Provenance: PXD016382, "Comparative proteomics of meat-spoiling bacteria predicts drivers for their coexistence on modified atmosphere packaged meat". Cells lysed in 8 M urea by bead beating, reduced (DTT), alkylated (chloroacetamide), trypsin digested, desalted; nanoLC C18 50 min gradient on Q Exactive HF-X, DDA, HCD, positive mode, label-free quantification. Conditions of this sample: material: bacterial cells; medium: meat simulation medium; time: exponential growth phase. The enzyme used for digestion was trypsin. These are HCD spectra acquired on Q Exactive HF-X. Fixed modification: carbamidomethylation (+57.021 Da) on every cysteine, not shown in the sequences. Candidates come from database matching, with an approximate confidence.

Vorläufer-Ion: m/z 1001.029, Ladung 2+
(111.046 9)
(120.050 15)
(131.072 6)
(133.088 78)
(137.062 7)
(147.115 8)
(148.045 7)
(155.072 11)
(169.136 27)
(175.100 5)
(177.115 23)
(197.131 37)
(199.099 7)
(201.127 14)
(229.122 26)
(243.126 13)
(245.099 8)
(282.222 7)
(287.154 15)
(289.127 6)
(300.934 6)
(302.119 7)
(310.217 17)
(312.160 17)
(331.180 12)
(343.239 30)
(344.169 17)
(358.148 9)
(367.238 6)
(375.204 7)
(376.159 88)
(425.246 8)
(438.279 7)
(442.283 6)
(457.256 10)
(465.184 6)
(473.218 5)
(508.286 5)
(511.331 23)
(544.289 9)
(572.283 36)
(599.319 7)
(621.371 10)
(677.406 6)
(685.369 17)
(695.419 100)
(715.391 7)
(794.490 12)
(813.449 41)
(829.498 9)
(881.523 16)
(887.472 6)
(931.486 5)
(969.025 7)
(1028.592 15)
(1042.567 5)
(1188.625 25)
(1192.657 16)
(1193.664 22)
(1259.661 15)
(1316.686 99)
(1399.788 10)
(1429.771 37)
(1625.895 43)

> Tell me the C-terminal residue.
It is lysine (K).

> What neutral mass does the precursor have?
2000.043 Da [(m/z − 1.00728) × 2].

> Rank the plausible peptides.
DLM(+15.99)PVIGACFSVPSPAPVK
Match probability: 99%
Not ruled out: n/a

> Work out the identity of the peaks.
{"y(1)+": 147.115, "y(3)+": 343.239, "y(5)+": 511.331, "y(7)+": 695.419, "y(8)+": 794.490, "y(9)+": 881.523, "y(10)+": 1028.592, "y(11)+": 1188.625, "y(12)+": 1259.661, "y(13)+": 1316.686, "y(14)+": 1429.771, "y(14)++": 715.391, "y(16)+": 1625.895, "y(16)++": 813.449, "b(2)+": 229.122, "b(3)+": 376.159, "b(4)+": 473.218, "b(5)+": 572.283, "b(6)+": 685.369, "y(7)-H2O+": 677.406, "b(3)-CH4SO+": 312.160, "b(3)-H2O+": 358.148, "b(5)-CH4SO+": 508.286, "b(6)-CH4SO+": 621.371, "a(2)+": 201.127, "a(5)+": 544.289, "precursor-CH4SO++": 969.025, "internal PV-CO": 169.136, "internal PV": 197.131, "internal M(+15.99)P": 245.099, "internal PVI": 310.217, "internal M(+15.99)PV": 344.169, "internal PVIG": 367.238, "internal PVIGA": 438.279, "internal LM(+15.99)PV": 457.256}

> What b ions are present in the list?
b2, b3, b4, b5 and b6.